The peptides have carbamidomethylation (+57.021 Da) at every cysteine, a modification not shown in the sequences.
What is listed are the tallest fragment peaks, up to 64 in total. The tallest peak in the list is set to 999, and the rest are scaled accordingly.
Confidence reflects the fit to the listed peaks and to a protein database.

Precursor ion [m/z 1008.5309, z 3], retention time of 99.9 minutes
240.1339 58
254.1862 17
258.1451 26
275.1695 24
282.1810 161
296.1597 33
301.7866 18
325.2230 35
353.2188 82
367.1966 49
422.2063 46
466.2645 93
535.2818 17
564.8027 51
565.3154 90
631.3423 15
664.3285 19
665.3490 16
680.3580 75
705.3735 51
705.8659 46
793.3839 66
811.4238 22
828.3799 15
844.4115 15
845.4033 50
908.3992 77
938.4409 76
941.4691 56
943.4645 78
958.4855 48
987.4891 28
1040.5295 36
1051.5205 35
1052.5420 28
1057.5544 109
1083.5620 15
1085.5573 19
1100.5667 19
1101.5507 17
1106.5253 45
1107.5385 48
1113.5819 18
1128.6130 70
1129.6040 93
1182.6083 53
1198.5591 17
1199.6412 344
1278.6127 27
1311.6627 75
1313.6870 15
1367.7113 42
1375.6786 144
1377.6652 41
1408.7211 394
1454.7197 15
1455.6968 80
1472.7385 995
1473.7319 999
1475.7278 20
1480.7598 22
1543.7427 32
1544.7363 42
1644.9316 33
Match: LVGNNALEFVAAPALAPPTAVVDEELM[Oxidation]QK
Est. probability: 99%
Runners-up: -
Formula: C135H219N33O43S
Error: +0.8 ppm
Stretches of unproven order: L1-E8, P13-A14, T19-A20, Q28-K29
Matched peaks:
y_2	275.1695
y_3	422.2063
y_4	535.2818
y_5	664.3285
y_6	793.3839
y_7	908.3992
y_9	1106.5253
y_11	1278.6127
y_12	1375.6786
y_13	1472.7385
y_14	1543.7427
b_8	811.4238
b_9	958.4855
b_10	1057.5544
b_11	1128.6130
b_12	1199.6412
b_14	1367.7113
y_2-NH3	258.1451
y_8-CH4SO	943.4645
y_13-CH4SO	1408.7211
y_13-H2O	1454.7197
y_13-NH3	1455.6968
y_25-H2O^2	1311.6627
b_4-NH3	367.1966
b_7-NH3	665.3490
b_9-NH3	941.4691
b_10-NH3	1040.5295
b_12-NH3	1182.6083
AAP internal	240.1339
PAL internal	282.1810
PPT internal	296.1597
APAL internal	353.2188
PPTAV internal	466.2645
y_9 isotope	1107.5385
y_13 isotope	1473.7319
y_14 isotope	1544.7363

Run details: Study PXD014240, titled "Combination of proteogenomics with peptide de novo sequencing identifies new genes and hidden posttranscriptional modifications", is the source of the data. Material from Sordaria macrospora was analysed. Sample conditions: strain: R19027 (wild type); genotype: wild type; genome: PRJNA391581; material: mycelium; time: 7 days; medium: BMM liquid medium; method: trypsin digestion, pH 8. Proteolysis: trypsin.